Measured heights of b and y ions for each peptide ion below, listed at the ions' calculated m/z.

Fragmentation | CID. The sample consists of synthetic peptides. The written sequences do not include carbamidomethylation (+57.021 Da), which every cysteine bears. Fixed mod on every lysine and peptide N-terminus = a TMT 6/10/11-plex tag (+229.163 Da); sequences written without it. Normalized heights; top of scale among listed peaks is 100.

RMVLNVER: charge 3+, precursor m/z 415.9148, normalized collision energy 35
175.119 (25) y1
193.639 (9) b1²⁺
259.160 (4) b2²⁺
304.162 (5) y2
308.694 (5) b3²⁺
315.682 (1) y5²⁺
365.216 (4) y6²⁺
386.271 (2) b1
403.230 (10) y3
422.257 (18) b5²⁺
471.791 (27) b6²⁺
517.312 (22) b2
536.313 (100) b7²⁺
616.380 (1) b3
630.357 (8) y5
729.464 (3) b4
843.507 (2) b5
860.466 (1) y7

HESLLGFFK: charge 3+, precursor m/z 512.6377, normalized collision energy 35
248.639 (2) b2²⁺
262.176 (5) y2²⁺
292.156 (1) b3²⁺
335.710 (17) y3²⁺
348.698 (21) b4²⁺
364.221 (5) y4²⁺
367.229 (3) b1
376.276 (48) y1
405.240 (37) b5²⁺
420.763 (11) y5²⁺
433.750 (100) b6²⁺
477.305 (2) y6²⁺
496.272 (5) b2
523.344 (68) y2
580.819 (41) b8²⁺
583.304 (3) b3
670.413 (16) y3
696.388 (16) b4
727.434 (35) y4
809.472 (7) b5
840.518 (1) y5
866.493 (14) b6
1013.562 (1) b7

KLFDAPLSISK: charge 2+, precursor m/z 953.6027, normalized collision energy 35
376.276 (19) y1
463.308 (22) y2
517.326 (2) b5²⁺
530.316 (1) y8²⁺
576.392 (6) y3
587.428 (34) b1
603.850 (6) y9²⁺
663.424 (20) y4
665.910 (3) b8²⁺
700.512 (19) b2
722.452 (2) b9²⁺
765.968 (5) b10²⁺
776.508 (7) y5
847.581 (26) b3
873.561 (26) y6
962.608 (100) b4
1033.645 (19) b5
1059.625 (15) y8
1130.697 (2) b6
1206.693 (24) y9
1243.781 (5) b7
1319.777 (26) y10
1330.813 (5) b8
1443.898 (10) b9
1530.930 (12) b10

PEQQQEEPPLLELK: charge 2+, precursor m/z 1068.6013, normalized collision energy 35
376.276 (10) y1
456.266 (12) b2
489.360 (15) y2
584.324 (9) b3
618.402 (13) y3
712.383 (14) b4
731.486 (9) y4
840.441 (16) b5
840.972 (6) y12²⁺
844.570 (4) y5
941.623 (15) y6
969.484 (39) b6
1038.676 (100) y7
1098.526 (88) b7
1167.719 (14) y8
1195.579 (6) b8
1296.761 (9) y9
1405.716 (7) b10
1424.820 (5) y10
1518.800 (8) b11
1552.878 (2) y11
1647.843 (11) b12
1680.937 (3) y12
1760.927 (7) b13

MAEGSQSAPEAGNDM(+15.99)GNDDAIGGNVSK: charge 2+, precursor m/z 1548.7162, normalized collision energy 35
432.248 (3) b2
463.308 (8) y2
561.290 (16) b3
562.376 (8) y3
618.312 (8) b4
676.419 (3) y4
705.344 (10) b5
733.441 (6) y5
790.462 (58) y6
833.402 (27) b6
876.407 (2) y15²⁺
903.546 (20) y7
904.918 (3) y16²⁺
920.435 (40) b7
974.583 (100) y8
991.472 (72) b8
1053.484 (3) y19²⁺
1088.524 (3) b9
1089.610 (59) y9
1132.519 (1) y21²⁺
1204.637 (14) y10
1217.567 (34) b10
1240.064 (1) y23²⁺
1268.575 (3) y24²⁺
1288.604 (25) b11
1318.680 (6) y11
1333.096 (3) y25²⁺
1345.625 (6) b12
1375.702 (14) y12
1459.668 (30) b13
1522.737 (33) y13
1574.695 (49) b14
1637.764 (5) y14
1721.731 (6) b15
1751.807 (2) y15
1778.752 (2) b16
1808.828 (13) y16
1879.865 (11) y17
1892.795 (2) b17

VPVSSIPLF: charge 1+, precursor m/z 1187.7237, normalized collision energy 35
376.223 (2) y3
525.360 (6) b3
612.392 (10) b4
663.371 (2) y6
699.424 (52) b5
812.508 (100) b6
859.492 (17) y8
909.561 (4) b7
1022.645 (23) b8